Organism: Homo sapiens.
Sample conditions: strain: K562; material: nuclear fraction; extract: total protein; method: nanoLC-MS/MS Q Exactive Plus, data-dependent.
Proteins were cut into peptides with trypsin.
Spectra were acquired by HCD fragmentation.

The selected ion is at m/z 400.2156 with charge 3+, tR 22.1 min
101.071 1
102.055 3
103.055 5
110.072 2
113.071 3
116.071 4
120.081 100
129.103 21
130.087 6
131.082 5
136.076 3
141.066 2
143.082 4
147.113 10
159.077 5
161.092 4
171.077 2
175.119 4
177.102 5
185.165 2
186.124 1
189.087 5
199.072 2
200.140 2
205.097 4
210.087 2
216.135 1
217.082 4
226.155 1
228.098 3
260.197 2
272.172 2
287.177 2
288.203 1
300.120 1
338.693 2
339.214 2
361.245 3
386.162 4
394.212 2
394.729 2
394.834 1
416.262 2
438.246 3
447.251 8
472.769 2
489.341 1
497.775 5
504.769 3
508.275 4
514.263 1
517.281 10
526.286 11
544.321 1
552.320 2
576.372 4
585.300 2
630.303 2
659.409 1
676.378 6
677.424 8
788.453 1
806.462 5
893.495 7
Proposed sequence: FGTSETSKTLK - near certain, 99%
Mods: none
Elemental formula: C52H87N13O19
Intensity explained: 77%
Cleavages seen: 10 of 10
From protein: E3 SUMO-protein ligase RanBP2 (RANBP2, P49792)
Protein's organism: Homo sapiens
Residues the ladder does not order: none
Annotation: 102.055 is immonium E, 120.081 is immonium F, 129.103 is y(1)-H2O+, 130.087 is y(1)-NH3+, 131.082 is internal GT-CO, 141.066 is internal GT-H2O, 147.113 is y(1)+, 159.077 is internal GT, 161.092 is internal TS-CO, 171.077 is internal TS-H2O, 177.102 is a(2)+, 189.087 is internal TS, 199.072 is internal SE-H2O, 205.097 is b(2)+, 216.135 is internal SK, 217.082 is internal SE, 260.197 is y(2)+, 339.214 is y(6)++, 361.245 is y(3)+, 394.212 is precursor-H2O+++, 394.729 is y(7)-H2O++, 438.246 is y(8)-H2O++, 447.251 is y(8)++, 489.341 is y(4)+, 497.775 is y(9)++, 517.281 is y(10)-H2O++, 526.286 is y(10)++, 576.372 is y(5)+, 659.409 is y(6)-H2O+, 677.424 is y(6)+, 788.453 is y(7)-H2O+, 806.462 is y(7)+, 893.495 is y(8)+